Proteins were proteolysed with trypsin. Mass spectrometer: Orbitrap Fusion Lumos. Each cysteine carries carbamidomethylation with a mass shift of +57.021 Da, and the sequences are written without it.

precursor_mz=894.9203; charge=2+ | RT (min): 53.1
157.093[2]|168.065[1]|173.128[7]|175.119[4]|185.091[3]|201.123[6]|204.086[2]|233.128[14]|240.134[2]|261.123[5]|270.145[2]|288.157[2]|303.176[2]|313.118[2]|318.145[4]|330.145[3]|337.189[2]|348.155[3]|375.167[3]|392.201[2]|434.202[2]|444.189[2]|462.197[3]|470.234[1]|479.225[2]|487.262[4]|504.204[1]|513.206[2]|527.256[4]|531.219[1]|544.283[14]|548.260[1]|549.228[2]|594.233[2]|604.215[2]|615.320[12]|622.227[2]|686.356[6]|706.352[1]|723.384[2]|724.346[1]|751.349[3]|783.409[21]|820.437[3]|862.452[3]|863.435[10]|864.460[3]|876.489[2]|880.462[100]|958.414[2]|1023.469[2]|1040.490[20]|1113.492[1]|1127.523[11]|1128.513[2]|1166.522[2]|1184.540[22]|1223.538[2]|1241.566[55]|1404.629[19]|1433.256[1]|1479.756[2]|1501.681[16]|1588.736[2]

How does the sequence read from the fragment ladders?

Precursor record: m/z 894.9203 | charge 2+ | neutral mass 1787.826 Da.

From a start of water plus a proton (19.018), the y ions read from the C-terminal end:
y1 175.119: +156.101 = R
y2 303.176: +128.057 = Q
y4 487.262: +184.086 = a gap that may be P + S (this step gives no order)
y5 544.283: +57.021 = G
y6 615.320: +71.037 = A
y7 686.356: +71.036 = A
y8 783.409: +97.053 = P
y9 880.462: +97.053 = P
y10 1040.490: +160.028 = C(+57.02)
y11 1127.523: +87.033 = S
y12 1184.540: +57.017 = G
y13 1241.566: +57.026 = G
y14 1404.629: +163.063 = Y
y15 1501.681: +97.052 = P
Subtracting the last y ion from MH+: 287.15 = a gap that may be M + R (this step gives no order)

Take a proton (1.007) as the start and read the b series from the N-terminus:
b2 201.123: +200.116 = a gap that may be L/I + S, or T + V (this step gives no order)
b3 288.157: +87.034 = S

Putting the steps together: <200.116>SPYGGSCPPAAG<184.086>QR. This is not a full sequence.

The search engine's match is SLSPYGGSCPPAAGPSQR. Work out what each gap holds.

Gap 200.116 -> SL (200.116)
Gap 184.086 -> PS (184.085)
The peptide's calculated mass is 1787.826 Da.

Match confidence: confident
Fragment assignments:
m/z 173.128: a2
m/z 175.119: y1
m/z 185.091: int(SP)
m/z 201.123: b2
m/z 233.128: int(PY-CO)
m/z 240.134: int(PAA)
m/z 261.123: int(PY)
m/z 270.145: b3-H2O
m/z 288.157: b3
m/z 303.176: y2
m/z 318.145: int(PYG)
m/z 330.145: int(SPY-H2O)
m/z 337.189: int(PPAA)
m/z 348.155: int(SPY)
m/z 375.167: int(PYGG)
m/z 462.197: int(PYGGS)
m/z 470.234: y4-NH3
m/z 487.262: y4
m/z 527.256: y5-NH3
m/z 544.283: y5
m/z 615.320: y6
m/z 622.227: int(PYGGSC)
m/z 686.356: y7
m/z 751.349: y15 2+
m/z 783.409: y8
m/z 862.452: y9-H2O
m/z 863.435: y9-NH3
m/z 880.462: y9
m/z 1023.469: y10-NH3
m/z 1040.490: y10
m/z 1127.523: y11
m/z 1184.540: y12
m/z 1241.566: y13
m/z 1404.629: y14
m/z 1501.681: y15